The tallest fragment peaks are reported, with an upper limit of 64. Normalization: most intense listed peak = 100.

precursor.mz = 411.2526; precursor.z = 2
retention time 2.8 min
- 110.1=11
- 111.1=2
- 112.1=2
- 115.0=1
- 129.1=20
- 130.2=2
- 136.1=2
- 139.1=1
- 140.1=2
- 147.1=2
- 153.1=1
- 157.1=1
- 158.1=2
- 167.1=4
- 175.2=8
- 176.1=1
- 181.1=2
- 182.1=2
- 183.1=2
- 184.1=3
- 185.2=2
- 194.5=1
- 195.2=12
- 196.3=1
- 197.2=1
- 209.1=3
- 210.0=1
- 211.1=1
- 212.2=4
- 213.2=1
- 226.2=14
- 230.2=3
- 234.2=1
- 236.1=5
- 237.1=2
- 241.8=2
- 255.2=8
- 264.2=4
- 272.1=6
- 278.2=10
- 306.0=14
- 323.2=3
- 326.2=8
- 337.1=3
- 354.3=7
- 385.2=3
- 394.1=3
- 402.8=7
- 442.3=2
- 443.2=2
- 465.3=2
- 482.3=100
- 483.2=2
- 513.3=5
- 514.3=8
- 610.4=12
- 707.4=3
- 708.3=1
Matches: {"NPKPLPR": "secure, 99%"}
Chemical formula: C37H64N12O9
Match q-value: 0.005
Order taken from the database: none
Fragment annotation: 175.2 y1 | 184.1 a2 | 195.2 b2-NH3 | 212.2 b2 | 241.8 y4²⁺ | 272.1 y2 | 306.0 y5²⁺ | 323.2 b3-NH3 | 354.3 y6²⁺ | 385.2 y3 | 465.3 y4-NH3 | 482.3 y4 | 483.2 y4+i | 610.4 y5 | 707.4 y6 | 708.3 y6+i

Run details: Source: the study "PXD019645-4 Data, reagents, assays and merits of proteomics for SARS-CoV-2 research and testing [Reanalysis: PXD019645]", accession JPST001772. The peptides come from proteins digested with trypsin. The peptides were measured on Orbitrap Fusion Lumos. Fragments were measured at unit resolution, so match them within 0.5 m/z.